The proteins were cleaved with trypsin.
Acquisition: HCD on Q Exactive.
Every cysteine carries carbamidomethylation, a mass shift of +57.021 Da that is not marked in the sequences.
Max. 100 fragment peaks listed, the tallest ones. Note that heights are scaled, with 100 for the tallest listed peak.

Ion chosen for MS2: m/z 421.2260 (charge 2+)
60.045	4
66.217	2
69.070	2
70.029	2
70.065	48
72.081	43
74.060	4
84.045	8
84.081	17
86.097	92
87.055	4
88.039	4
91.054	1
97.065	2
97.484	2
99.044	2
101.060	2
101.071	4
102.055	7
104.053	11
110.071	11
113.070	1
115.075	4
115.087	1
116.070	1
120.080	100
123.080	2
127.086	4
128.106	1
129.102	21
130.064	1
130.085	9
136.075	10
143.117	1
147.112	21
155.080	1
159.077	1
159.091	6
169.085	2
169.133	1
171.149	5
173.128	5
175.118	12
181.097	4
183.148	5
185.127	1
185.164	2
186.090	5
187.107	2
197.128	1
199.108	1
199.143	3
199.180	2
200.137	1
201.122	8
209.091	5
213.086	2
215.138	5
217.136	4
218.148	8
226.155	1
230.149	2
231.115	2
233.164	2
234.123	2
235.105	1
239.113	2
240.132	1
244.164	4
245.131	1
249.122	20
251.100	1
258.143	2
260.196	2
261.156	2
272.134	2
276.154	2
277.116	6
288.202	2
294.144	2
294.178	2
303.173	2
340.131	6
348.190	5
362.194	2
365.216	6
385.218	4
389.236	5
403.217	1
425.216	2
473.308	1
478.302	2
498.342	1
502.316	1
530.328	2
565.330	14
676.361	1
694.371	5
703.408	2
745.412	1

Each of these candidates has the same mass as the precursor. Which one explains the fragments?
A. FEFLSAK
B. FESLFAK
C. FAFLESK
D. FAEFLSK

Pick B, FESLFAK.

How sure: high, 99%
Marked peaks:
| m/z | ion |
|---|---|
| 60.045 | Imm-S |
| 84.045 | Imm-E-H2O |
| 84.081 | Imm-K-NH3 |
| 86.097 | Imm-L/I |
| 102.055 | Imm-E |
| 120.080 | Imm-F |
| 129.102 | y1-H2O |
| 130.085 | y1-NH3 |
| 147.112 | y1 |
| 200.137 | y2-H2O |
| 201.122 | y2-NH3 |
| 218.148 | y2 |
| 233.164 | int(LF-CO) |
| 249.122 | a2 |
| 261.156 | int(LF) |
| 277.116 | b2 |
| 348.190 | y3-NH3 |
| 365.216 | y3 |
| 478.302 | y4 |
| 565.330 | y5 |
| 676.361 | y6-H2O |
| 694.371 | y6 |